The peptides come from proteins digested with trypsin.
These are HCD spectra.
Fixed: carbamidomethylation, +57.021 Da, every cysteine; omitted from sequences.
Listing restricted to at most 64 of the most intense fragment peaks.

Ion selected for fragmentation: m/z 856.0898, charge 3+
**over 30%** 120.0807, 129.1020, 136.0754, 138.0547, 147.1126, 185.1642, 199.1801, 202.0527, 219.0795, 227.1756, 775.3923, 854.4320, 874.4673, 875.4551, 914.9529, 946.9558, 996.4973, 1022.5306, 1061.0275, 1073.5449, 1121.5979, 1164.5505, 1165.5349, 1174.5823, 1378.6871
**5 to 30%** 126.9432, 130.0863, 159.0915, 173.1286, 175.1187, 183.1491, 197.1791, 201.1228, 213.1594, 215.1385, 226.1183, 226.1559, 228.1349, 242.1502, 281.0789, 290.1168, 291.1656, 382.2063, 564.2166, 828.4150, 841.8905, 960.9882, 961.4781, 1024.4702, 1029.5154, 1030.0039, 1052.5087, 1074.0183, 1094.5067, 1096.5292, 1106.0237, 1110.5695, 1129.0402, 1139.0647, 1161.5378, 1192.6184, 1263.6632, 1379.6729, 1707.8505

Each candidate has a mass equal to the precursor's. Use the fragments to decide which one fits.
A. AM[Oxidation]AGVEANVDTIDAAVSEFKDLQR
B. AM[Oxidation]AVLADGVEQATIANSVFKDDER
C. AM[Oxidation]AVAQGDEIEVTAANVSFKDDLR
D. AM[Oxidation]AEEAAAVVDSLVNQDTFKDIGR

A.

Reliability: confident
Labelled peaks: 175.1187: y1; 1022.5306: y8; 1121.5979: y9; 1192.6184: y10; 1263.6632: y11; 1378.6871: y12; 1707.8505: y15; 854.4320: y15^2; 960.9882: y17^2; 996.4973: y18^2; 1061.0275: y19^2; 1110.5695: y20^2; 1139.0647: y21^2; 1174.5823: y22^2; 219.0795: b2; 290.1168: b3; 1052.5087: y19-NH3^2; 226.1183: b3-CH4SO; 382.2063: b5-CH4SO; 228.1349: internal-AGV; 242.1502: internal-AAV; 120.0807: imm. F